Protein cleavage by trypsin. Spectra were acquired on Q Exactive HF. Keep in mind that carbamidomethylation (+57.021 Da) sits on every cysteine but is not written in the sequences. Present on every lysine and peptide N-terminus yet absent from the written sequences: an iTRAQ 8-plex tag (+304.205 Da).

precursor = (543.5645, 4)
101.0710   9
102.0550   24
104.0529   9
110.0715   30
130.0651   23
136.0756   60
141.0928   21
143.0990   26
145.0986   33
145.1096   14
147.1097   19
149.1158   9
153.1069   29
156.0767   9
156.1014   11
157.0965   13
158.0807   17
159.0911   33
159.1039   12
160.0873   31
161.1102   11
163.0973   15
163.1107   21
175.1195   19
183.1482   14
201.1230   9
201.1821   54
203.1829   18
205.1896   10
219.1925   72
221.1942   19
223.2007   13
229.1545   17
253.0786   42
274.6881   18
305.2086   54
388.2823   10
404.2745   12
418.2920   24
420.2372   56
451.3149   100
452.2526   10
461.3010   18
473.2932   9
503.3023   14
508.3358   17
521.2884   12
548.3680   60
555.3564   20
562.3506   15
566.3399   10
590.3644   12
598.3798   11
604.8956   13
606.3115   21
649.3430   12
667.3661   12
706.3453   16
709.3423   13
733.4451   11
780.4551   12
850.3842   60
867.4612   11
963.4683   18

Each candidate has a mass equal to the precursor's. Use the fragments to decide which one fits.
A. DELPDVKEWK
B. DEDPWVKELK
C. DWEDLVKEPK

The peptide is DWEDLVKEPK (C). Count the b and y ions that match: 2 for A, 2 for B and 9 for C.

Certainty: 99%
Peak labels: 451.3149 y1 | 548.3680 y2 | 274.6881 y2²⁺ | 555.3564 y4²⁺ | 604.8956 y5²⁺ | 420.2372 b1 | 606.3115 b2 | 850.3842 b4 | 963.4683 b5 | 102.0550 imm E | 159.0911 imm W | 305.2086 whole tag